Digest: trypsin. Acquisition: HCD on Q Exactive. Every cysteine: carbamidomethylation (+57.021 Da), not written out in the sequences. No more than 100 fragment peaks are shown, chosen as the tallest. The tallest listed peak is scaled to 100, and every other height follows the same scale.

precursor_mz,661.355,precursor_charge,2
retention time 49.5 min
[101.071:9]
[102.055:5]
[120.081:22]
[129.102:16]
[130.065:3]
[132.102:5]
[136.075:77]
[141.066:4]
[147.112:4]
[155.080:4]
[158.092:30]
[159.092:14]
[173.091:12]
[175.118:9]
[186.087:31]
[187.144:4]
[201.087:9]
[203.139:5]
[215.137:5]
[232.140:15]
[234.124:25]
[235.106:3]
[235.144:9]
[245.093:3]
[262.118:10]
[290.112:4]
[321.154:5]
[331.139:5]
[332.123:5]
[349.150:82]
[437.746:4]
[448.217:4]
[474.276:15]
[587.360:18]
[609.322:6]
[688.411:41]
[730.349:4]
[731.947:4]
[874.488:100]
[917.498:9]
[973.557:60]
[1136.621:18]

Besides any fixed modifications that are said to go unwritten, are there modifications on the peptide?
Yes. Modification entry: a diglycine remnant of ubiquitin on K8.

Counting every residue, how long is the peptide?
Residue count: 10.

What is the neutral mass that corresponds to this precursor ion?
From (m/z − 1.00728) × 2 we get 1320.695 Da.

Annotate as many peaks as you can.
y1 = 175.118; y2 = 232.140; y3 = 474.276; y4 = 587.360; y5 = 688.411; y6 = 874.488; y6²⁺ = 437.746; y7 = 973.557; y8 = 1136.621; b2 = 186.087; b3 = 349.150; b4 = 448.217; b3-H2O = 331.139; b3-NH3 = 332.123; a2 = 158.092; a3 = 321.154; internal TL-CO = 187.144; internal TL = 215.137; internal AY = 235.106; imm(Y) = 136.075; imm(W) = 159.092

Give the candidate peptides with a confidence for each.
NAYVWTLK(+114.04)GR
Confidence in the match: 0.99

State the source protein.
Actin-related protein 2/3 complex subunit 1B (Arpc1b, Q9WV32), residues 75 to 84 (other genes whose proteins hold it: 1).